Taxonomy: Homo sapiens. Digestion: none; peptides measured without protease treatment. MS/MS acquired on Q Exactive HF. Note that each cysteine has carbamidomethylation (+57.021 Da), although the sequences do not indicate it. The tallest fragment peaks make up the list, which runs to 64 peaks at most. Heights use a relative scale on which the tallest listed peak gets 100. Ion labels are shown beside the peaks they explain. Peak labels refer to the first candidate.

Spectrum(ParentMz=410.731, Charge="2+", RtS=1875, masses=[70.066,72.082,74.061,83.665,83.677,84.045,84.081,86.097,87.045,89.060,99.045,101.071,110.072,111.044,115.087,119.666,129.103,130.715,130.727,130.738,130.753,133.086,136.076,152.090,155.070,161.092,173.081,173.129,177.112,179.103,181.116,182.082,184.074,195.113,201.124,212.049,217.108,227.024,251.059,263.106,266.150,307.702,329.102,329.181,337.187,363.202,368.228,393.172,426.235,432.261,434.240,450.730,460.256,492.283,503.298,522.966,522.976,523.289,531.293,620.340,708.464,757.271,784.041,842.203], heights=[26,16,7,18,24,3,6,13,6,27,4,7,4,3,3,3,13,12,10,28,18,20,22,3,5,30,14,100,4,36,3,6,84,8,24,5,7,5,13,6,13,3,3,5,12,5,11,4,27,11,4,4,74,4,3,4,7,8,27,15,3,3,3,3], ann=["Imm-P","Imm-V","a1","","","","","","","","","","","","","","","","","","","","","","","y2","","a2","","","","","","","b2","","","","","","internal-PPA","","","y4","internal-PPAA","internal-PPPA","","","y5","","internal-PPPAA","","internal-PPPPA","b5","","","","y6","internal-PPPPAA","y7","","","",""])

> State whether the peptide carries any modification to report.
None to report.

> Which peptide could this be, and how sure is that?
TVPPPPAAA
Match confidence: 0.99

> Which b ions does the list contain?
b2 and b5.

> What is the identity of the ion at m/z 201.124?
The annotation at m/z 201.124 is b2, which stands for the first 2 residues (TV), charge 1+.